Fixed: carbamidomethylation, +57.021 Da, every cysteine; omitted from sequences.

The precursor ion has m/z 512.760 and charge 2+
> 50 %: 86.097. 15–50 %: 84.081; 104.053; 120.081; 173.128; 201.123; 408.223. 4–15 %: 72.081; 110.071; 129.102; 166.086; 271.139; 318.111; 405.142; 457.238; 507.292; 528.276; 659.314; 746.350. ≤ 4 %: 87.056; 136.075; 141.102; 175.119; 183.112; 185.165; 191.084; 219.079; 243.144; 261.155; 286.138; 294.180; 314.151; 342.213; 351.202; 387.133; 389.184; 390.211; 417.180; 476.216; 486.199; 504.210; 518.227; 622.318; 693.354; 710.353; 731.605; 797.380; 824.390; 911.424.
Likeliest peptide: ISMADVK[GG]F
Certainty: 99%
Mods: a diglycine remnant of ubiquitin on K7
Formula: C45H73N11O14S
Calculated mass: 1023.5059 Da
Matched intensity: 73%
Protein's organism: Mus musculus
Measured neutral mass: 1023.505 Da
Peptide ends: one end was not made by the enzyme
Stretches of unproven order: none
Fragment assignments: y1 at 166.086, y2 at 408.223, y3 at 507.292, y4 at 622.318, y5 at 693.354, y6 at 824.390, y7 at 911.424, b2 at 201.123, b5 at 518.227, y2-H2O at 390.211, b2-H2O at 183.112, b3-H2O at 314.151, a2 at 173.128, internal SM-CO at 191.084, internal SM at 219.079, internal ADV at 286.138, internal MAD at 318.111, internal VK[GG] at 342.213, internal SMAD at 405.142, internal MADV at 417.180, internal DVK[GG] at 457.238, internal ADVK[GG] at 528.276, Imm-V at 72.081, Imm-L/I at 86.097, Imm-M at 104.053, Imm-F at 120.081

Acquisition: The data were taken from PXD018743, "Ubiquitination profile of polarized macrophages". Sample species: Mus musculus. Experimental condition: material: macrophages; treatment: lipopolysaccharide; extract: K-ε-GG ubiquitin remnant peptide enrichment. Digest: trypsin. The instrument was Q Exactive, and the fragmentation method was HCD.